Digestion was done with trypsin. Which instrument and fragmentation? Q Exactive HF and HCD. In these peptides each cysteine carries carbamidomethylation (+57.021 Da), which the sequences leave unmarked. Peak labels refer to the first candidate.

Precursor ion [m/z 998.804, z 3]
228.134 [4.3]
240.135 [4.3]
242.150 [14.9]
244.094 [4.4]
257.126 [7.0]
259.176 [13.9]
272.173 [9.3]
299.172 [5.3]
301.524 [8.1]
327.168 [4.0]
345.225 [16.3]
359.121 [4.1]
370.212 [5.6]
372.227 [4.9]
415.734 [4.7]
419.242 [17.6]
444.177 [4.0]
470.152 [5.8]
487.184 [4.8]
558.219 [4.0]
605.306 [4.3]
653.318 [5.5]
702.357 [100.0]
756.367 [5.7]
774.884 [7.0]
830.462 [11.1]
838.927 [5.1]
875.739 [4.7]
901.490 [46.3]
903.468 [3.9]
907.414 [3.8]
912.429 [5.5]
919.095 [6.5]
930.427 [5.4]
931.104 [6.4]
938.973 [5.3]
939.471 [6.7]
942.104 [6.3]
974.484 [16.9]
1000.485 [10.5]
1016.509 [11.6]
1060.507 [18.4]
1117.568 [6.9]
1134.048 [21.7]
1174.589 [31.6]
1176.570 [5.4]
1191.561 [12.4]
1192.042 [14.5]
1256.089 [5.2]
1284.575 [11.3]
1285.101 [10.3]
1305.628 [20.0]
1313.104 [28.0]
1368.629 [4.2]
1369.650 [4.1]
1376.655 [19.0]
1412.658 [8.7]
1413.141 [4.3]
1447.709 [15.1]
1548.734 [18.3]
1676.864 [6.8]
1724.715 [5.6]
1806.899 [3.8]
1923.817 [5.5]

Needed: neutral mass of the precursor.
2993.390 Da, found by subtracting 1.00728 from the m/z and multiplying the difference by 3.

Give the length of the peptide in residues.
Residues: 30.

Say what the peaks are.
272.173: y2, 419.242: y3, 605.306: y5, 702.357: y6, 830.462: y7, 415.734: y7²⁺, 901.490: y8, 1016.509: y9, 1117.568: y10, 1174.589: y11, 1305.628: y12, 653.318: y12²⁺, 1376.655: y13, 1447.709: y14, 1548.734: y15, 774.884: y15²⁺, 1676.864: y16, 838.927: y16²⁺, 938.973: y18²⁺, 974.484: y19²⁺, 1060.507: y21²⁺, 1134.048: y22²⁺, 1191.561: y23²⁺, 1256.089: y24²⁺, 1284.575: y25²⁺, 1313.104: y26²⁺, 1412.658: y28²⁺, 942.104: y28³⁺, 242.150: b3, 370.212: b4, 1368.629: y27-NH3²⁺, 930.427: b20-H2O²⁺, 244.094: internal GGE, 257.126: internal AQG, 299.172: internal VAQ, 359.121: internal GGED, 372.227: internal KTAA, 939.471: y18²⁺ M+1

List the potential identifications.
  AVAQGGEDFGDAAEKTAAMGTDAKPGEFPR [0.99]